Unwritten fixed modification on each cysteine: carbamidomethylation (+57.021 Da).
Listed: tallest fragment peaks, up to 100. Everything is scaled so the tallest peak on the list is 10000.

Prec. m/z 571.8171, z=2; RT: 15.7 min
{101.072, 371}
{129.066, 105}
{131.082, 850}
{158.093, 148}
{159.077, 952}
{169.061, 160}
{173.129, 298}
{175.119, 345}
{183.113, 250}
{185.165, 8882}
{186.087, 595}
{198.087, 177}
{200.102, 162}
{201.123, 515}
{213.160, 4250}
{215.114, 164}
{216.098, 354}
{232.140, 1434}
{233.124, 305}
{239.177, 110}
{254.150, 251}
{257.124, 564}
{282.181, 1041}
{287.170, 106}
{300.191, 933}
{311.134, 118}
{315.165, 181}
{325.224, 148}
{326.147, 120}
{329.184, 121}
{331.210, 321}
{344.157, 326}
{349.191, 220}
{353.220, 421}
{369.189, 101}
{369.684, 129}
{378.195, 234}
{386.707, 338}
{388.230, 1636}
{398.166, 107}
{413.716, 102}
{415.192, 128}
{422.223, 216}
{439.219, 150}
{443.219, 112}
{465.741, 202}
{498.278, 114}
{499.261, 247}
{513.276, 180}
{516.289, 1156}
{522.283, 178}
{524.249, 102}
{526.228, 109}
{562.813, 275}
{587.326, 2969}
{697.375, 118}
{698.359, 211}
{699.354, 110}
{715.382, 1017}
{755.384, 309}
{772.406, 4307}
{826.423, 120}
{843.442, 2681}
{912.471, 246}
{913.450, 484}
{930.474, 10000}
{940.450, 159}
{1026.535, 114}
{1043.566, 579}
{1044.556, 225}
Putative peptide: VLSAGQAQGVGR
P(correct): 0.99
Other candidates: none in contention
Elemental formula: C47H83N17O16 | Share of listed intensity explained: 94% | Backbone bonds with an ion: 11 of 11 | Observed mass: 1141.620 Da | Order not shown by the fragments: none
Peak identities:
- y1, 175.12
- y2, 232.14
- y3, 331.21
- y4, 388.23
- y5, 516.29
- y6, 587.33
- y7, 715.38
- y8, 772.41
- y8^2, 386.71
- y9, 843.44
- y9^2, 422.22
- y10, 930.47
- y10^2, 465.74
- y11, 1043.57
- y11^2, 522.28
- b2, 213.16
- b3, 300.19
- y1-17, 158.09
- y2-17, 215.11
- y5-17, 499.26
- y7-17, 698.36
- y8-17, 755.38
- y8-17^2, 378.20
- y9-17, 826.42
- y9-17^2, 413.72
- y10-18, 912.47
- y10-17, 913.45
- y11-17, 1026.54
- y11-18^2, 513.28
- b3-18, 282.18
- b4-18, 353.22
- a2, 185.17
- prec-18^2, 562.81
- int AG, 129.07
- int SA-28, 131.08
- int SA, 159.08
- int LS-28, 173.13
- int LS-18, 183.11
- int GQ, 186.09
- int SAG-18, 198.09
- int QA, 200.10
- int LS, 201.12
- int SAG, 216.10
- int AGQ, 257.12
- int LSAG, 329.18
- int SAGQ, 344.16
- Imm-Q, 101.07

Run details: Protease for the digest: trypsin. Spectra were acquired by HCD fragmentation; the instrument was Q Exactive HF.